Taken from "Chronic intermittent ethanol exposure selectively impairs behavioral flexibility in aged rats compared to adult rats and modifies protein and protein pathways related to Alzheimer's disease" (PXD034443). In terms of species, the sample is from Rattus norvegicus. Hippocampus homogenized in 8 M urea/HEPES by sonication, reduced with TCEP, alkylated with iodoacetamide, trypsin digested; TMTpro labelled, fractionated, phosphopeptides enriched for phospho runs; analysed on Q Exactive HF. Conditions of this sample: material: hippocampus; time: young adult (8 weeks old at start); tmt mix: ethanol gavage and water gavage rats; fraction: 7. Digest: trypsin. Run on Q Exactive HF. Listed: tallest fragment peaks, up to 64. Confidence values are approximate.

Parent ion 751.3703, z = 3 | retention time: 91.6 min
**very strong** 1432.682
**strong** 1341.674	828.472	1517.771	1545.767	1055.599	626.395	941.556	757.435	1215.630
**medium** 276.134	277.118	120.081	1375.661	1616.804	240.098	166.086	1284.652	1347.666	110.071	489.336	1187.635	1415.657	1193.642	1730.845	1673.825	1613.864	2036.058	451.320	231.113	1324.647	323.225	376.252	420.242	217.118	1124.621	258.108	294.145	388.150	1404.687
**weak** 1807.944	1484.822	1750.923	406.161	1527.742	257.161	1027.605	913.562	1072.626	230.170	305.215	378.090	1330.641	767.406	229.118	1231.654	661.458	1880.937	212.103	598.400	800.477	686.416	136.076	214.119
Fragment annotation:
| m/z | ion |
|---|---|
| 110.071 | immonium H |
| 120.081 | immonium F |
| 166.086 | y1 |
| 214.119 | int. GGV |
| 229.118 | int. VE |
| 240.098 | int. EQ-18 |
| 258.108 | int. EQ |
| 276.134 | y2-18 |
| 277.118 | y2-17 |
| 294.145 | y2 |
| 305.215 | tag ion |
| 376.252 | b1 |
| 378.090 | int. C(cam)C(cam)G |
| 406.161 | y3-17 |
| 489.336 | b2 |
| 598.400 | a3 |
| 626.395 | b3 |
| 757.435 | b4 |
| 800.477 | a5 |
| 828.472 | b5 |
| 913.562 | a6 |
| 941.556 | b6 |
| 1027.605 | a7 |
| 1055.599 | b7 |
| 1187.635 | a8 |
| 1215.630 | b8 |
| 1347.666 | a9 |
| 1375.661 | b9 |
| 1404.687 | a10 |
| 1415.657 | b10-17 |
| 1432.682 | b10 |
| 1517.771 | a11 |
| 1545.767 | b11 |
| 1616.804 | b12 |
| 1673.825 | b13 |
| 1730.845 | b14 |
Plausible peptides:
- (tmtpro)-AIHMALNC(cam)C(cam)GIAGGVEQF (confident)
PTMs: a TMTpro tag on the N-terminus, carbamidomethylation on C8 and carbamidomethylation on C9 | Formula: C90[13C]7H155N25[15N]2O28S3 | Precursor mass error: +0.8 ppm | Residues the ladder does not order: V15-E16